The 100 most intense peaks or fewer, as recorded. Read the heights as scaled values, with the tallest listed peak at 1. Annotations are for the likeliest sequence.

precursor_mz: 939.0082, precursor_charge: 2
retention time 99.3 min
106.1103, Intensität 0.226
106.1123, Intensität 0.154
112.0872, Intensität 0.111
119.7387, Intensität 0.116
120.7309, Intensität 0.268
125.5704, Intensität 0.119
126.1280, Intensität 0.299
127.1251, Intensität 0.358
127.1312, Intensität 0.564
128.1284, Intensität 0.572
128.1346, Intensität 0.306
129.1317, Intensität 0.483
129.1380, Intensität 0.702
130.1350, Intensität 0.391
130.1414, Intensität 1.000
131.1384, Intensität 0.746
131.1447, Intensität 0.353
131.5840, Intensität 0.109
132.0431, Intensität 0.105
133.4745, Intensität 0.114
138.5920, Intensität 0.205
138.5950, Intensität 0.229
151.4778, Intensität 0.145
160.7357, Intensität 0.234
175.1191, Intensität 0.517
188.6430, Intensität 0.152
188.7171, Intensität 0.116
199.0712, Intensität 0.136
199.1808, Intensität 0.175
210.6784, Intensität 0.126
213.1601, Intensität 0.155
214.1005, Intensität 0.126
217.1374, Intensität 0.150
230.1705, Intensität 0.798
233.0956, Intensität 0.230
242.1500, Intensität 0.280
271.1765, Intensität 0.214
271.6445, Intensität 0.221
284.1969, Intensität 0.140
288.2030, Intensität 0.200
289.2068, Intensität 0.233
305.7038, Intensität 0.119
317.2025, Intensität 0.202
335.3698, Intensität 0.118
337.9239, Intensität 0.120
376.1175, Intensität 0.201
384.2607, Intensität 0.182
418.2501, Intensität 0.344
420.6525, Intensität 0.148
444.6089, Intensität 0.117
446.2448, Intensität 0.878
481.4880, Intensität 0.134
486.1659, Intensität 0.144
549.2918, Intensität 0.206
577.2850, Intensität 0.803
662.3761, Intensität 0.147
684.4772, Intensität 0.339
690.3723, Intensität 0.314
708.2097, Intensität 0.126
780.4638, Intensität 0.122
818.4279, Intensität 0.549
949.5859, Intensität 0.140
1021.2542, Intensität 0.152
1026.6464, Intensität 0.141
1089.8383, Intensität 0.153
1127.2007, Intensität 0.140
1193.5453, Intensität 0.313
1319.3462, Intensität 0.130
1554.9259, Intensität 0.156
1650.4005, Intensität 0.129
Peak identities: 175.1191 -> y1 +R, 288.2030 -> y2 +I, 684.4772 -> y6, 317.2025 -> b1 +(tmt)-S, 446.2448 -> b2 +E, 577.2850 -> b3 +M, 690.3723 -> b4 +I, 818.4279 -> b5 +Q, 1193.5453 -> b8 +MED, 271.1765 -> y2-NH3, 384.2607 -> y3-NH3, 289.2068 -> a1, 418.2501 -> a2, 549.2918 -> a3, 662.3761 -> a4, 213.1601 -> int. VL, 242.1500 -> int. IQ, 284.1969 -> int. VLA, 376.1175 -> int. MED, 112.0872 -> immonium R-NH3, 230.1705 -> cleaved tag, 126.1280 -> reporter, 127.1251 -> reporter, 127.1312 -> reporter, 128.1284 -> reporter, 128.1346 -> reporter, 129.1317 -> reporter, 129.1380 -> reporter, 130.1350 -> reporter, 130.1414 -> reporter, 131.1384 -> reporter, 131.1447 -> reporter
Candidate: (tmt)-SEMIQMEDVLALIR
ID confidence: 99%
Modifications: a TMT 6/10/11-plex tag on the N-terminus
Formula: C78[13C]4H142N19[15N]O25S2
Error: +0.9 ppm
Backbone bonds with an ion: 8 of 13
From protein: E3 ubiquitin-protein ligase Bre1 (Bre1, Q9VRP9)
Protein's organism: Drosophila melanogaster
Measured neutral mass: 1876.002 Da

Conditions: Taxonomy: Drosophila melanogaster. The sample: material: whole embryos; time: 3-5 h after egg laying (post-MZT); extract: iPOND streptavidin pull-down of EdU-labelled nascent chromatin; multiplexed conditions: EdU pulse and thymidine chase replicates. Enzyme: trypsin. The fragments were produced by HCD.